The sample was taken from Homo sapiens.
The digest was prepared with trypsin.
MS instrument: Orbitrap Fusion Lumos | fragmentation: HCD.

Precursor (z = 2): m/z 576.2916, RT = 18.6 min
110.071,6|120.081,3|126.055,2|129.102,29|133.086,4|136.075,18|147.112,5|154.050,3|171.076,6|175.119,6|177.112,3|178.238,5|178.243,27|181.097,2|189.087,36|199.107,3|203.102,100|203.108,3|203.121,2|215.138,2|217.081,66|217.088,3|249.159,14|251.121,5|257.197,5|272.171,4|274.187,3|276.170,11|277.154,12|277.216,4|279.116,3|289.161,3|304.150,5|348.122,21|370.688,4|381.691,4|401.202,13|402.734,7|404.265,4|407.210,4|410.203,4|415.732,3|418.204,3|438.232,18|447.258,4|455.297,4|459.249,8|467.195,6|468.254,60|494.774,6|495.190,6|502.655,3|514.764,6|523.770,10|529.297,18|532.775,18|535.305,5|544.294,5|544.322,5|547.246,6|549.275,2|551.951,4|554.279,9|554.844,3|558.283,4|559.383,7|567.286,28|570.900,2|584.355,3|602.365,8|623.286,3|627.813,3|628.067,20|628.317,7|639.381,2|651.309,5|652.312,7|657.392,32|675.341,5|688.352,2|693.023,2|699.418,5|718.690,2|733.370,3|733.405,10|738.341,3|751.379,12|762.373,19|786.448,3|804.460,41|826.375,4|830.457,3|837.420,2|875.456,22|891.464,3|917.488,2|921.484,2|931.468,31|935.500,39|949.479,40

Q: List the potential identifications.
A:
1) SEMFKKPTPS [99%]

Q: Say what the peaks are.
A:
immonium F: 120.08
internal PT-H2O: 181.10
a2: 189.09
internal PT: 199.11
y2: 203.10
b2: 217.08
internal MF-CO: 251.12
internal KK: 257.20
internal FK: 276.17
internal MF: 279.12
y3: 304.15
b3: 348.12
y4: 401.20
y7++: 402.73
internal FKK: 404.27
internal MFK: 407.21
internal KKPT: 455.30
y8-H2O++: 459.25
a4: 467.20
y8++: 468.25
b4: 495.19
b9-H2O++: 514.76
b9++: 523.77
y5: 529.30
y9++: 532.78
internal MFKK: 535.31
p-H2O++: 567.29
b5: 623.29
y6-H2O: 639.38
y6: 657.39
b6-H2O: 733.37
b6: 751.38
y7-H2O: 786.45
y7: 804.46
y8-H2O: 917.49
a8: 921.48
b8-H2O: 931.47
y8: 935.50
b8: 949.48

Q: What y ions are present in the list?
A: y2, y3, y4, y5, y6, y7, y8 and y9.